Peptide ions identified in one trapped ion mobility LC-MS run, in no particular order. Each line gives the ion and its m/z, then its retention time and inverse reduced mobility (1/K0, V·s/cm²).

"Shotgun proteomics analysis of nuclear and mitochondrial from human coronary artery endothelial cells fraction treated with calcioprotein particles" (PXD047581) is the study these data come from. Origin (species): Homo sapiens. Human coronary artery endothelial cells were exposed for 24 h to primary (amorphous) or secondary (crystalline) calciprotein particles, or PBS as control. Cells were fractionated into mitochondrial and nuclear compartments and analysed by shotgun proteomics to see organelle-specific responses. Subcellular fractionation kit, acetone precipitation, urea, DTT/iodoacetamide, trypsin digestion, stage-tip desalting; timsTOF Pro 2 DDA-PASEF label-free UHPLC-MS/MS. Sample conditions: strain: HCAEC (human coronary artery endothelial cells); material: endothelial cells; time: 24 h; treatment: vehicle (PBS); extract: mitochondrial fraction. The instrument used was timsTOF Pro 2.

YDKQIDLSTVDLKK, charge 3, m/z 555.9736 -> 1/K0 0.823, RT 21.9 min
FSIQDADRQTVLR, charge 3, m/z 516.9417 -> 1/K0 0.788, RT 26.0 min
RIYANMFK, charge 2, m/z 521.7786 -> 1/K0 0.870, RT 16.8 min
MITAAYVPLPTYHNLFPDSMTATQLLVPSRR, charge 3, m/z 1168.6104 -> 1/K0 1.149, RT 50.8 min
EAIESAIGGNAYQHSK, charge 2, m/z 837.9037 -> 1/K0 1.144, RT 16.8 min
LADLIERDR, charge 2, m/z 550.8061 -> 1/K0 0.910, RT 16.6 min
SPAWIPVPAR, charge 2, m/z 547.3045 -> 1/K0 0.865, RT 32.8 min
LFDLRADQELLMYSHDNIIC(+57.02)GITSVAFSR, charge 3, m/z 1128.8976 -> 1/K0 1.139, RT 52.2 min
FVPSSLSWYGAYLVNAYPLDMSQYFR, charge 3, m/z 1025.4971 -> 1/K0 1.078, RT 54.0 min
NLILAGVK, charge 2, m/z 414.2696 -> 1/K0 0.770, RT 25.5 min
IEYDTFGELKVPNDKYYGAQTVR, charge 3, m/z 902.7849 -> 1/K0 0.993, RT 34.1 min
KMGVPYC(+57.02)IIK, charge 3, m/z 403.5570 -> 1/K0 0.737, RT 24.7 min
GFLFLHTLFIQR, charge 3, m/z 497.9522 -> 1/K0 0.781, RT 47.7 min
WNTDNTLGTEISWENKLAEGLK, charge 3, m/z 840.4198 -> 1/K0 0.968, RT 45.3 min
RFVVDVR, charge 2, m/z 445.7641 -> 1/K0 0.818, RT 16.3 min
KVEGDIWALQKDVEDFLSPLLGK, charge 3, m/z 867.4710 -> 1/K0 1.017, RT 53.5 min
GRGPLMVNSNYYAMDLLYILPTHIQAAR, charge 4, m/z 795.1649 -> 1/K0 1.002, RT 51.3 min
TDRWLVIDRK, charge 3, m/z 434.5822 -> 1/K0 0.738, RT 18.3 min
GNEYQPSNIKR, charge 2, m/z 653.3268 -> 1/K0 0.924, RT 9.4 min
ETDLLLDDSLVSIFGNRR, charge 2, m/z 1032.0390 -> 1/K0 1.242, RT 50.8 min
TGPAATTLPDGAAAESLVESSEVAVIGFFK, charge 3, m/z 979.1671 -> 1/K0 1.169, RT 54.1 min
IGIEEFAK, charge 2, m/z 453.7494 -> 1/K0 0.794, RT 26.5 min
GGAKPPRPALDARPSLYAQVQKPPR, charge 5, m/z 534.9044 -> 1/K0 0.898, RT 20.5 min
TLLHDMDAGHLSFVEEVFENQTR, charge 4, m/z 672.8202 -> 1/K0 0.825, RT 46.4 min
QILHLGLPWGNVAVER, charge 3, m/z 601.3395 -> 1/K0 0.829, RT 44.3 min
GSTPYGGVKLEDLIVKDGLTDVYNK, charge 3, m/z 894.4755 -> 1/K0 1.060, RT 43.4 min
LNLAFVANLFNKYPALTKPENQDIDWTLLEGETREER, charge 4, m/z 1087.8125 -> 1/K0 1.254, RT 51.6 min
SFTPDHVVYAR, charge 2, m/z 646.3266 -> 1/K0 0.954, RT 18.8 min
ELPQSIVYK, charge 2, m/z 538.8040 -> 1/K0 0.848, RT 24.2 min
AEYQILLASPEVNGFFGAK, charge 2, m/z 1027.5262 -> 1/K0 1.196, RT 49.9 min
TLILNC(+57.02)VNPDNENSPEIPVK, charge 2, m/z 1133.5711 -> 1/K0 1.212, RT 38.9 min
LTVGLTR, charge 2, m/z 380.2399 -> 1/K0 0.767, RT 18.5 min
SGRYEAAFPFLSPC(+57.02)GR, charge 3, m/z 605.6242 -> 1/K0 0.811, RT 36.7 min
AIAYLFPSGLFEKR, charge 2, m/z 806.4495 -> 1/K0 1.105, RT 45.1 min
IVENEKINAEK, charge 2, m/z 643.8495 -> 1/K0 0.936, RT 9.6 min
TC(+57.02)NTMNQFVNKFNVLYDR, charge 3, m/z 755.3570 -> 1/K0 0.919, RT 41.3 min
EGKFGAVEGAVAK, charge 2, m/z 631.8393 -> 1/K0 0.922, RT 14.8 min
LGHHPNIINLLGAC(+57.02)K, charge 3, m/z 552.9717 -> 1/K0 0.788, RT 28.0 min
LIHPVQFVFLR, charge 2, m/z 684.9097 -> 1/K0 1.013, RT 41.6 min
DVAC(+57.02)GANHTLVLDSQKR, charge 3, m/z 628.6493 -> 1/K0 0.905, RT 15.6 min
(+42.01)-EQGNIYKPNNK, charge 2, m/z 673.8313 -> 1/K0 0.977, RT 11.1 min
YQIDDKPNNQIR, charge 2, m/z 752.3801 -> 1/K0 0.989, RT 13.3 min
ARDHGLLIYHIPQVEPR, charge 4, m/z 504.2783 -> 1/K0 0.845, RT 28.8 min
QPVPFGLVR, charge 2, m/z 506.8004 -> 1/K0 0.866, RT 32.5 min
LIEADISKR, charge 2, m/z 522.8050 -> 1/K0 0.877, RT 13.3 min
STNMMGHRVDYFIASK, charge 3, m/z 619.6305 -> 1/K0 0.857, RT 23.5 min
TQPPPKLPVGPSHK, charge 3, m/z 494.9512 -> 1/K0 0.775, RT 12.8 min
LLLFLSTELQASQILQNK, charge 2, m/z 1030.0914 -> 1/K0 1.241, RT 52.2 min
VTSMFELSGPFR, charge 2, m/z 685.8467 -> 1/K0 0.950, RT 42.7 min
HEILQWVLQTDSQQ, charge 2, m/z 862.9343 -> 1/K0 1.071, RT 43.5 min
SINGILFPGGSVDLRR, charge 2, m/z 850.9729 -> 1/K0 1.098, RT 38.3 min